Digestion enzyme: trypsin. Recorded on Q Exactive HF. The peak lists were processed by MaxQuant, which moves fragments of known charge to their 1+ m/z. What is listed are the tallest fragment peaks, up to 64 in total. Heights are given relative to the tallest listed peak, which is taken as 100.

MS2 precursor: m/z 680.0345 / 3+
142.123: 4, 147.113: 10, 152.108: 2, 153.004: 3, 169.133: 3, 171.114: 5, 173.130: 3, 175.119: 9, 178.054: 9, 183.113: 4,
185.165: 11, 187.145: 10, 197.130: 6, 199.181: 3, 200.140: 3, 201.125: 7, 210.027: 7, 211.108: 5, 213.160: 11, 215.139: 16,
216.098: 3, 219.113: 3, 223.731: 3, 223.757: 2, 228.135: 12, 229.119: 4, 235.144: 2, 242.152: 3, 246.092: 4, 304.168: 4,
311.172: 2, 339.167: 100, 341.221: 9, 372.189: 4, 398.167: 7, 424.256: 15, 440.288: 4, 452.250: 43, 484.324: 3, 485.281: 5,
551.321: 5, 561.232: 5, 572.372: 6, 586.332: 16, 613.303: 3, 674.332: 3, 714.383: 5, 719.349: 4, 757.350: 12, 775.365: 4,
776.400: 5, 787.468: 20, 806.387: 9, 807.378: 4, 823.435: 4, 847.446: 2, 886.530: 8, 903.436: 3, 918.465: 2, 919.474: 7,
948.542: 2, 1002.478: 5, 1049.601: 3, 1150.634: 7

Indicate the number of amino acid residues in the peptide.
The peptide is 18 residues long.

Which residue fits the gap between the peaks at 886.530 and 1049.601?
Gap: 163.071 | Match: tyrosine (Y) | Residue mass: 163.063

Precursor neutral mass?
2037.082 Da, found by subtracting 1.00728 from the m/z and multiplying the difference by 3.

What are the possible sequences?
{"LTPDGQYLTYVSQAQLLK": "very strong"}

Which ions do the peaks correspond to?
787.468,y7
215.139,b2
757.350,b7-H2O
187.145,y3(2+)
147.113,y1
886.530,y8
1150.634,y10
398.167,int(PDGQ)
572.372,y5
197.130,b2-H2O
561.232,int(PDGQY)
775.365,b7
1049.601,y9

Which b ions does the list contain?
b2 and b7.